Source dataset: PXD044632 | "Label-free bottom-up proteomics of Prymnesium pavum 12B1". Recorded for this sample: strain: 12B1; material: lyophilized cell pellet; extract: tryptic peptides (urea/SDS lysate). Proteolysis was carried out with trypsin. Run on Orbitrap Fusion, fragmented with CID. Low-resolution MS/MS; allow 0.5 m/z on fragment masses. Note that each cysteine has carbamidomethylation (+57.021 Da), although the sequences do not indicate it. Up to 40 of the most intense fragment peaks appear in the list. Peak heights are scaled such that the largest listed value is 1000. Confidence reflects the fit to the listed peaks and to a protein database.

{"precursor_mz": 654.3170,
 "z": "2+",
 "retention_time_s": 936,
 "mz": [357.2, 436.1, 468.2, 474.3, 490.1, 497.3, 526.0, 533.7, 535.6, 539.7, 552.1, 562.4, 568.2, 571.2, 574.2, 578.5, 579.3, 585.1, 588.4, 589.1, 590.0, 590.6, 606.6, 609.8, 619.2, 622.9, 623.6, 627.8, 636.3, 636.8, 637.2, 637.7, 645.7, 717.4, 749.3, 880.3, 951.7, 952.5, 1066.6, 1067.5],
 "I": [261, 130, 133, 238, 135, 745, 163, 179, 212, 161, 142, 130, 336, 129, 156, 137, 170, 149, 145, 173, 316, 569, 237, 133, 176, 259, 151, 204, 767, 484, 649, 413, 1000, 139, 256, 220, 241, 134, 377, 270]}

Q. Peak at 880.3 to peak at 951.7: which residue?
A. The separation is 71.4, consistent with alanine (A) at residue mass 71.0.

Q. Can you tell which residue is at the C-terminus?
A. Lysine, i.e. K.

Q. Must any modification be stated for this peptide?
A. No.

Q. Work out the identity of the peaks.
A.
m/z 474.3: y4
m/z 717.4: y6
m/z 880.3: y7
m/z 951.7: y8
m/z 1066.6: y9
m/z 533.7: y9++
m/z 357.2: b3
m/z 574.2: b5-NH3
m/z 645.7: precursor-H2O++
m/z 952.5: y8 isotope
m/z 1067.5: y9 isotope

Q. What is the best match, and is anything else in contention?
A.
#1 LQDAYNEGNRK (0.99)

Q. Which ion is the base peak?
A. That peak, m/z 645.7, is precursor-H2O++: the whole peptide after loss of water.

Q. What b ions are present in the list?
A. b3.

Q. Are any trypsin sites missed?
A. 1, on the C-terminal side of R10.

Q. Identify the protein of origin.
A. SSD domain-containing protein (AB1Y20_022003, A0AB34JIC5), residues 403 to 413.